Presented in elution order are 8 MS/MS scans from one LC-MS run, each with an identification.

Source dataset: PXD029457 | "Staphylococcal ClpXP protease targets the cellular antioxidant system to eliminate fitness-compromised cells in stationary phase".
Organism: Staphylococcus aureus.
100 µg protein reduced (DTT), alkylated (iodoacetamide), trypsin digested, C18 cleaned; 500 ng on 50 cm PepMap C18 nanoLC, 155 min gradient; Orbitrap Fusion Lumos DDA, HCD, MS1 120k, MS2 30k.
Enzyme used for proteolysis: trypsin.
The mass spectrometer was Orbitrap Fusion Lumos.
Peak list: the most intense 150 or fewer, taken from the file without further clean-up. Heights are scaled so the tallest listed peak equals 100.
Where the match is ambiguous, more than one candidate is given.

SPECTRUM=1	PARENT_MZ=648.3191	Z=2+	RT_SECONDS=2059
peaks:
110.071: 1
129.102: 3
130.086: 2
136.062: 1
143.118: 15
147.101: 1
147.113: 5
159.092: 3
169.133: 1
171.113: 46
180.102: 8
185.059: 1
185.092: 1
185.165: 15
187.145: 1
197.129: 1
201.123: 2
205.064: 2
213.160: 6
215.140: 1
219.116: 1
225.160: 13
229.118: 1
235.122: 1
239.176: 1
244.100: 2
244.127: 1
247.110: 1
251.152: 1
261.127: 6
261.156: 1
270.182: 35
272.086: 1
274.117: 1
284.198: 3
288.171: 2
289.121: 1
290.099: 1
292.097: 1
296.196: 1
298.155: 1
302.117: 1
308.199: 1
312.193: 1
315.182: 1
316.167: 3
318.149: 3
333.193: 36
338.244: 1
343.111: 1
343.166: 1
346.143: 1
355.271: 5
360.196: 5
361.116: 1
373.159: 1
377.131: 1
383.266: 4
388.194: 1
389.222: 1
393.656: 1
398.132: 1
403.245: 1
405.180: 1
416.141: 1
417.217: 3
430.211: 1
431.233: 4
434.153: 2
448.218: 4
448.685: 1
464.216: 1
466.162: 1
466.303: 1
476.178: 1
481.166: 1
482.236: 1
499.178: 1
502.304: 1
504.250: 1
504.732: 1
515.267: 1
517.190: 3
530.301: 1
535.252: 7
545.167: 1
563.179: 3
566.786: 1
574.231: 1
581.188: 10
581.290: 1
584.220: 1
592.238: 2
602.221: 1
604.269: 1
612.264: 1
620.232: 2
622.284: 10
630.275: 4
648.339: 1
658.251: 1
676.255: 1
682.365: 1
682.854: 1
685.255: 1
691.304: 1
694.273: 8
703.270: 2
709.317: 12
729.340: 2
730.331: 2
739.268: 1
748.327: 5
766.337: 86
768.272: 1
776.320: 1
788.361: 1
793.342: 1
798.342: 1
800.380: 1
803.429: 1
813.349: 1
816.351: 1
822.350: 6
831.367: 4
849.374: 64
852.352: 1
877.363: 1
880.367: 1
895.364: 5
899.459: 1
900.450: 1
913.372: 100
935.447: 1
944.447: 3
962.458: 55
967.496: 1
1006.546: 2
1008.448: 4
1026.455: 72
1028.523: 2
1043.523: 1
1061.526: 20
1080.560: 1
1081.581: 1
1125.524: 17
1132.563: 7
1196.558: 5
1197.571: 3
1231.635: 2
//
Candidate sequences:
1. VAVIM[+15.9949]GSSSDWK | 99%
Labelled peaks:
- y1-H2O+, 129.102
- y1-NH3+, 130.086
- a2+, 143.118
- y1+, 147.113
- immonium W, 159.092
- b2+, 171.113
- internal VI-CO, 185.165
- internal M[+15.9949]G, 205.064
- internal VI, 213.160
- internal IM[+15.9949], 261.127
- b3+, 270.182
- internal SSD-H2O, 272.086
- internal DW-CO, 274.117
- internal AVI, 284.198
- internal SSD, 290.099
- internal M[+15.9949]GS, 292.097
- internal DW, 302.117
- y2-H2O+, 315.182
- y2-NH3+, 316.167
- internal IM[+15.9949]G, 318.149
- y2+, 333.193
- a4+, 355.271
- internal VIM[+15.9949], 360.196
- internal SSSD, 377.131
- b4+, 383.266
- internal IM[+15.9949]GS, 405.180
- internal VIM[+15.9949]G, 417.217
- y3-H2O+, 430.211
- internal AVIM[+15.9949], 431.233
- y3+, 448.218
- b5-CH4SO+, 466.303
- internal SSDW, 476.178
- a5+, 502.304
- y9-H2O++, 504.732
- b5+, 530.301
- y4+, 535.252
- y5-H2O+, 604.269
- y5+, 622.284
- y6-H2O+, 691.304
- y6+, 709.317
- y7-H2O+, 748.327
- y7+, 766.337
- y8-CH4SO+, 849.374
- y8-H2O+, 895.364
- y8+, 913.372
- y9-CH4SO+, 962.458
- y9-H2O+, 1008.448
- y9+, 1026.455
- y10-CH4SO+, 1061.526
- y10+, 1125.524
- y11-CH4SO+, 1132.563
- y11+, 1196.558
- y11+ isotope, 1197.571

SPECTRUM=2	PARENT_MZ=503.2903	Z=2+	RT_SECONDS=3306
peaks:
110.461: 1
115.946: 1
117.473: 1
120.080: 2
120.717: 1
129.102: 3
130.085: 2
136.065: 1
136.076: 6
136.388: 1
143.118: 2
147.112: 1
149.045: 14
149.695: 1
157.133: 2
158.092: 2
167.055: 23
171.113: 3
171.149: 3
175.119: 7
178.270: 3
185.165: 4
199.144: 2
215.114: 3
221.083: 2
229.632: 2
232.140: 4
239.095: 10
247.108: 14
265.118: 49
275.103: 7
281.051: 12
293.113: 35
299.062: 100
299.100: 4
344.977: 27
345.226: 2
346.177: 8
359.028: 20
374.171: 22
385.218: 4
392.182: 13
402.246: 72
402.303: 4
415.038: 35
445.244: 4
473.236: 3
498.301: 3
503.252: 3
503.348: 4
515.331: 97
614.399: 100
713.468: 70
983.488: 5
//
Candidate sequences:
1. EYVVIGLGR | 99%
Labelled peaks:
- immonium Y, 136.076
- internal IG-CO, 143.118
- y1-NH3+, 158.092
- internal IG, 171.113
- internal VV-CO, 171.149
- y1+, 175.119
- internal VV, 199.144
- y2-NH3+, 215.114
- y2+, 232.140
- a2+, 265.118
- b2-H2O+, 275.103
- b2+, 293.113
- y3+, 345.226
- b3-H2O+, 374.171
- y4-NH3+, 385.218
- b3+, 392.182
- y4+, 402.246
- b4-H2O+, 473.236
- y5-NH3+, 498.301
- y5+, 515.331
- y6+, 614.399
- y7+, 713.468

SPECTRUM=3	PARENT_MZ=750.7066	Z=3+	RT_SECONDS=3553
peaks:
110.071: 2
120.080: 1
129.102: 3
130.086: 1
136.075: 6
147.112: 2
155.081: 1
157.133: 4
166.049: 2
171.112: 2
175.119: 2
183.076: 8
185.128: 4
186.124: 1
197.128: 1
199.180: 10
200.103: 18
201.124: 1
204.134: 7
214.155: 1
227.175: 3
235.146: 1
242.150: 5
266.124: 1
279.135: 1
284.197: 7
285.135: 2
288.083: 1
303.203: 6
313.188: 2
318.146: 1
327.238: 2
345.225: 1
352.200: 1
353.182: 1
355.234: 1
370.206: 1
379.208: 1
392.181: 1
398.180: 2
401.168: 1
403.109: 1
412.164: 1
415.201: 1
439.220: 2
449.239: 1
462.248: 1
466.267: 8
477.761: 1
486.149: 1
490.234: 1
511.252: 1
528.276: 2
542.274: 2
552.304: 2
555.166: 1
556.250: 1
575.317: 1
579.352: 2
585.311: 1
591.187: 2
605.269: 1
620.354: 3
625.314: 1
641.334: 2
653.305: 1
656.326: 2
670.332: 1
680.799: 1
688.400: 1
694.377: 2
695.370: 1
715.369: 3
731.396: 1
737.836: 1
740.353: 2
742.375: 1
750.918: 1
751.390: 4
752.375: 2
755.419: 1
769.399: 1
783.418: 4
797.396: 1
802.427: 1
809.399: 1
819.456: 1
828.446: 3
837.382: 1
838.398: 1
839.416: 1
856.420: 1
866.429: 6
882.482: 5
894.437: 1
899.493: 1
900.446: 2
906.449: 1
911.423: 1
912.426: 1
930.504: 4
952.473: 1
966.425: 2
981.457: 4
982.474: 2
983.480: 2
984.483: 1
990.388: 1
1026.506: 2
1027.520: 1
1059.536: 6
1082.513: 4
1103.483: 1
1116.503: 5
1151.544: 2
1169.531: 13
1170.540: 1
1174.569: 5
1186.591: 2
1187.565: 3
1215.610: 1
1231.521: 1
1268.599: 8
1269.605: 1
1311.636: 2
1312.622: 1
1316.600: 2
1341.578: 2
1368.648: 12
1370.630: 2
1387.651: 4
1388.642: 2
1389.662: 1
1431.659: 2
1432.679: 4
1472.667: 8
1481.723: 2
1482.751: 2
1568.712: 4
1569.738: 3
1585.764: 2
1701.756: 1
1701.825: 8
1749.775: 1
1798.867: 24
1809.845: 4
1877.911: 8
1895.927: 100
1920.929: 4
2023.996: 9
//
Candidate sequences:
1. AQIQLQHYVSTDGDDIYVGK | 99%
Labelled peaks:
- immonium H, 110.071
- y1-H2O+, 129.102
- y1-NH3+, 130.086
- immonium Y, 136.075
- y1+, 147.112
- b2-NH3+, 183.076
- y2-H2O+, 186.124
- b2+, 200.103
- y2+, 204.134
- internal DGD, 288.083
- y3+, 303.203
- b3+, 313.188
- internal IQL, 355.234
- internal QIQ, 370.206
- internal LQH, 379.208
- internal DIY, 392.181
- internal GDDI, 401.168
- internal DGDD, 403.109
- y4-NH3+, 449.239
- y4+, 466.267
- internal LQHY, 542.274
- y5+, 579.352
- y6+, 694.377
- b7-NH3+, 802.427
- y7+, 809.399
- b7+, 819.456
- y8+, 866.429
- y9+, 981.457
- y10+, 1082.513
- y11-H2O+, 1151.544
- y11+, 1169.531
- y11+ isotope, 1170.540
- y12+, 1268.599
- y12+ isotope, 1269.605
- y13+, 1431.659
- y14+, 1568.712
- y16+, 1809.845
- y17-NH3+, 1920.929

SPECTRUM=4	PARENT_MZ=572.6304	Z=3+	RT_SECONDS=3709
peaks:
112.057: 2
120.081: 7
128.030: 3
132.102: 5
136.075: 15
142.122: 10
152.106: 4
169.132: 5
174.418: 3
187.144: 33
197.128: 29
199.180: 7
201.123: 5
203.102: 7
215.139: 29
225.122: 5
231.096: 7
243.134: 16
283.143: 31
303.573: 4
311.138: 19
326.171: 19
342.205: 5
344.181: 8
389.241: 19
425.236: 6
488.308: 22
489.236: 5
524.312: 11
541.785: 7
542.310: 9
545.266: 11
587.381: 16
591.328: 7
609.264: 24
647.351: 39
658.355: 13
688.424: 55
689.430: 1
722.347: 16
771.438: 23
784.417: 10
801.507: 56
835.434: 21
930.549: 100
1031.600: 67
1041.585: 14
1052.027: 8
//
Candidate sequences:
1. ELEYVVAQHPFLDR | 90%
Labelled peaks:
- immonium F, 120.081
- immonium Y, 136.075
- a2+, 215.139
- b2-H2O+, 225.122
- b2+, 243.134
- a3+, 344.181
- y9++, 541.785
- y10++, 591.328
- y5+, 647.351
- y6+, 784.417

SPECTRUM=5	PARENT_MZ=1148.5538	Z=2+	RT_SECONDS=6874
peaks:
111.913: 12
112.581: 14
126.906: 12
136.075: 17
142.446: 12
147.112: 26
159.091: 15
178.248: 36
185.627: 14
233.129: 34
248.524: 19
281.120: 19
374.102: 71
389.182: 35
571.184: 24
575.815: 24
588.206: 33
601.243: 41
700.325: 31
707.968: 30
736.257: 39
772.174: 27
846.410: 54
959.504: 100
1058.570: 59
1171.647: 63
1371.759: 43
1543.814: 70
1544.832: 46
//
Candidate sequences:
1. QDM[+15.9949]SQFGDSLLVINDEEIVK | 90%
Labelled peaks:
- y1+, 147.112
- b3-NH3+, 374.102
- b5-H2O+, 588.206
- b6-NH3+, 736.257
- y7+, 846.410
- y8+, 959.504
- y9+, 1058.570
- y10+, 1171.647
- y12+, 1371.759
- y14+, 1543.814

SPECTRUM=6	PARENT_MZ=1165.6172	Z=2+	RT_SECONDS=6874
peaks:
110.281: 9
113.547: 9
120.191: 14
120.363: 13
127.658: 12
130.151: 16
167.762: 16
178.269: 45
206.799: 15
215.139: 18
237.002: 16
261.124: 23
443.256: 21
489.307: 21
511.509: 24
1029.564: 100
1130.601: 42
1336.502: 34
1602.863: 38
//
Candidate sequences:
1. LTLDVWTNGSITPQESVSLAAK | 90%
Labelled peaks:
- b2+, 215.139
- b4+, 443.256
- y5+, 489.307
- y10+, 1029.564
- y11+, 1130.601
- y16+, 1602.863

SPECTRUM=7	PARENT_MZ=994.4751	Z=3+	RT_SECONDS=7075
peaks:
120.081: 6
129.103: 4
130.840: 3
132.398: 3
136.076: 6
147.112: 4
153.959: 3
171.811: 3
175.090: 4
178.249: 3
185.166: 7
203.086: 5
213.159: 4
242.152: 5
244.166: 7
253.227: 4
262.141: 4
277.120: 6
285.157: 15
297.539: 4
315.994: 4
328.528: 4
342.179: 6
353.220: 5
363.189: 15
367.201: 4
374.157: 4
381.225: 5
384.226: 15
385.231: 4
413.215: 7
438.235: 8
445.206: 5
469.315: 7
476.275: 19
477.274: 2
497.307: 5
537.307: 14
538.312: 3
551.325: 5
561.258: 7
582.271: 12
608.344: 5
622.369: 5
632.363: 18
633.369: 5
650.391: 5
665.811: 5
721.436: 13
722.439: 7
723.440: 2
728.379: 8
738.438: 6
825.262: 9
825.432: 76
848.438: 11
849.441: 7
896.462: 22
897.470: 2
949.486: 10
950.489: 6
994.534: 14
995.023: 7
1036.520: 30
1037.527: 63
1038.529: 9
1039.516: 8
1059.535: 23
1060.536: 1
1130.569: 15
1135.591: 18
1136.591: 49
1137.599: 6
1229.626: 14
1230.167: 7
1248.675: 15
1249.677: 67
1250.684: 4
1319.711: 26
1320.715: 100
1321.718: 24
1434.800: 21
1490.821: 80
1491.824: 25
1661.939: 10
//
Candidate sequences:
1. AMMNQLTVDELTEFEVAYAPPYSHPK | 90%
Labelled peaks:
- immonium F, 120.081
- y1-H2O+, 129.103
- immonium Y, 136.076
- y1+, 147.112
- a2+, 175.090
- b2+, 203.086
- y2+, 244.166
- y3+, 381.225
- y7++, 413.215
- internal PPYS, 445.206
- internal PPYSH, 582.271
- y6+, 728.379
- y7+, 825.432
- y8+, 896.462
- y8+ isotope, 897.470
- y9+, 1059.535
- y9+ isotope, 1060.536
- y10+, 1130.569
- y11+, 1229.626
Probable second peptide in the scan: VLNGLGIALVSTSEGVITDK (2+), giving b2+ 213.159, y2+ 262.141, y3+ 363.189, b4+ 384.226, y4+ 476.275, b5+ 497.307, y6+ 632.363, y8+ 848.438, y9+ 949.486, y10+ 1036.520, y11+ 1135.591, y12+ 1248.675, y13+ 1319.711

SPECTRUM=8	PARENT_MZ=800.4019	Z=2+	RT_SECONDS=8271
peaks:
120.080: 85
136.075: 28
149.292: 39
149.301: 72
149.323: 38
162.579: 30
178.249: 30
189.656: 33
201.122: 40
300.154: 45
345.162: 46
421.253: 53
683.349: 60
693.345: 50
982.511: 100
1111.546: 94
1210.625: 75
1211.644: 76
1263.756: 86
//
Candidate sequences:
1. QNFVEWIFDFVR | 90%
Labelled peaks:
- immonium F, 120.080
- y3+, 421.253
- y5+, 683.349
- y7+, 982.511
- y8+, 1111.546
- y9+, 1210.625